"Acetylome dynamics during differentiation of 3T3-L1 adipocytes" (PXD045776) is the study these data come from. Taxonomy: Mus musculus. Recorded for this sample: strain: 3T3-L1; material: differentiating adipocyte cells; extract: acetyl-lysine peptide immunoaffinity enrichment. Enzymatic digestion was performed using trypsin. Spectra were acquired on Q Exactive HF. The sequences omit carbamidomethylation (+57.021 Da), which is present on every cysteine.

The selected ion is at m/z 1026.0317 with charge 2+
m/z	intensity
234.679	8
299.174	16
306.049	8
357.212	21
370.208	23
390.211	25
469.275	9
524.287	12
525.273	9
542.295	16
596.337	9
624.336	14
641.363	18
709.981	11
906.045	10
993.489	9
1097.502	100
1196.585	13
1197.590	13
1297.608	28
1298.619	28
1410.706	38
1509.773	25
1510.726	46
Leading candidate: TAK(prop)NAVITVPAYFNDSQR
Estimated confidence: 40%
Other contenders: another sequence or form (60%)
Precursor neutral mass: 2050.049 Da
Peak labels:
ion	m/z
int K(prop)N	299.174
b3	357.212
int AK(prop)N	370.208
y3	390.211
b9-NH3 2+	469.275
b5-H2O	524.287
b5-NH3	525.273
b5	542.295
b6-NH3	624.336
b6	641.363
y9	1097.502
y10	1196.585
y10 isotope	1197.590
y11	1297.608
y11 isotope	1298.619
y12	1410.706
y13	1509.773